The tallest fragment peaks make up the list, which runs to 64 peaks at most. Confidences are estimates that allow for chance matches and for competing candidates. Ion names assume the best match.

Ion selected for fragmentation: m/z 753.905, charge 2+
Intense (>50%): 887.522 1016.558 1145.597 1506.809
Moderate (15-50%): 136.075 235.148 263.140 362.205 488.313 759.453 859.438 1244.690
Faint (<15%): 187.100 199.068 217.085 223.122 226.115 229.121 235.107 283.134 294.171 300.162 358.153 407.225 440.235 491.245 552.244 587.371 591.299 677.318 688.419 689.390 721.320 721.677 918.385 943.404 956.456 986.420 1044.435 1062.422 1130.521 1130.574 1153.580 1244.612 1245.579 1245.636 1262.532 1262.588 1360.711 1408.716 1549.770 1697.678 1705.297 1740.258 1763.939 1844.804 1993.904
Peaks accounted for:
136.075: imm. Y
235.148: a2
263.140: b2
362.205: b3
488.313: y4
491.245: b4
587.371: y5
677.318: b6
688.419: y6
759.453: y7
887.522: y9
1016.558: y10
1130.521: b11-H2O
1145.597: y11
1244.690: y12
1360.711: b13
Top candidate: VYVEEGAATVELVK - confident
Modifications: none
Calculated monoisotopic mass: 1505.7977 Da
Matched intensity: 55%
Bonds covered: 10 of 13
Precursor neutral mass: 1505.795 Da
Residues whose order the peaks leave open: V1-Y2, E11-V13

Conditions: Experimental condition: organism: Physcomitrella patens. Proteolytic enzyme: trypsin. The peptides were measured on TripleTOF 5600.